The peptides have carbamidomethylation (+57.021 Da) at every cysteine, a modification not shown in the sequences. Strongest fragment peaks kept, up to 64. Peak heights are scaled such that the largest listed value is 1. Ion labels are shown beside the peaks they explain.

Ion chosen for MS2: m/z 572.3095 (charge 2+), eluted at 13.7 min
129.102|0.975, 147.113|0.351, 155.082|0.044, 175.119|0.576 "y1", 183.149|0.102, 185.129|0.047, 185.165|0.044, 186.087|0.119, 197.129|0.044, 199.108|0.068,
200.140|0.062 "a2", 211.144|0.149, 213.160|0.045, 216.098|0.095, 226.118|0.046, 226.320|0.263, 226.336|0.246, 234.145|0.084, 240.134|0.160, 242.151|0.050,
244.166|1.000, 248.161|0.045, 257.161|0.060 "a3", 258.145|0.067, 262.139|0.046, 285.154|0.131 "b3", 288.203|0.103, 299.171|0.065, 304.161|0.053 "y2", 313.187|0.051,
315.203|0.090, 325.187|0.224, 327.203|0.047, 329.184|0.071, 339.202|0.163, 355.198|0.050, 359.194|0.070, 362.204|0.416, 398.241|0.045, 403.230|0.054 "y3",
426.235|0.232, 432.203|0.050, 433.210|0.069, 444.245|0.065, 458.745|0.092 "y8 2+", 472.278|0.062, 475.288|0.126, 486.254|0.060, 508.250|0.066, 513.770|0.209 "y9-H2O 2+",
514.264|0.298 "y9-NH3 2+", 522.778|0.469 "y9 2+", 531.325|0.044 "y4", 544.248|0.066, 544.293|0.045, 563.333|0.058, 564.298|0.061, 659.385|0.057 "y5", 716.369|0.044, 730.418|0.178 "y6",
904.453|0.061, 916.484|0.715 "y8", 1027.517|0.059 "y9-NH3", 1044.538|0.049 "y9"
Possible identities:
  VQGEAQKVER: high
Mods: none | Molecular formula: C47H82N16O17 | Monoisotopic mass: 1142.6044 Da | Mass error: +0.1 ppm | Explained intensity: 32% | Observed mass: 1142.604 Da | Residues the ladder does not order: none

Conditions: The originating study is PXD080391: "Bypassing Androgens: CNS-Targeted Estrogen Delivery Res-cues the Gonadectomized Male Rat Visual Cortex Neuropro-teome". Taxon: Rattus norvegicus. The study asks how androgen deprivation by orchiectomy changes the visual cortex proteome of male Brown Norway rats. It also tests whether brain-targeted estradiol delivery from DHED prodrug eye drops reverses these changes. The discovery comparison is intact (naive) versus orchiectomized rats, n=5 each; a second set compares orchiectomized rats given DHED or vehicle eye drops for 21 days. Sample details: strain: Brown Norway; material: visual cortex; treatment: orchiectomy. Cleaved with trypsin. MS used: Orbitrap Exploris 480.